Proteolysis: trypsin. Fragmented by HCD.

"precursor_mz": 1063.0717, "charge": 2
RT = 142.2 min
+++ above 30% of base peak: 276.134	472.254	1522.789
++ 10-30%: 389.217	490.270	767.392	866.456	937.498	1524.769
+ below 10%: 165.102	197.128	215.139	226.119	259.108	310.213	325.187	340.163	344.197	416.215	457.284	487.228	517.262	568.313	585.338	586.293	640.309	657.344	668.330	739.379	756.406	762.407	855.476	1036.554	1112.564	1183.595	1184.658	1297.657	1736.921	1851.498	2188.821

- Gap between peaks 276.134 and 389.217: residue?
  Taking the difference yields 113.083, in agreement with leucine or isoleucine (L/I), residue mass 113.084.

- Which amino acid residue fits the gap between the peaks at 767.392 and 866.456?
  The residue matching the gap of 99.064 is valine (V), residue mass 99.068.

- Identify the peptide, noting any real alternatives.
  #1 FQITIPQNFVAVVESFGTK	99%

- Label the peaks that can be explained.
  * 197.13 = IT-H2O internal
* 215.14 = IT internal
* 226.12 = PQ internal
* 259.11 = b2-NH3
* 276.13 = b2
* 340.16 = PQN internal
* 389.22 = b3
* 472.25 = b4-H2O
* 487.23 = PQNF internal
* 490.27 = b4
* 585.34 = b5-H2O
* 586.29 = PQNFV internal
* 668.33 = y6
* 767.39 = y7
* 866.46 = y8
* 937.50 = y9
* 1036.55 = y10
* 1522.79 = y14
* 1736.92 = y16

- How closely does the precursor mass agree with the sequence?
  The deviation from the calculated m/z of 1063.0700 is +1.6 ppm.

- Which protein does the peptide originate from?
  Phosphonates-binding protein (B9G79_03830, A0A1Z3N5L2, Bdellovibrio bacteriovorus), residues 65 to 83.

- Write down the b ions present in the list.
  b2, b3 and b4.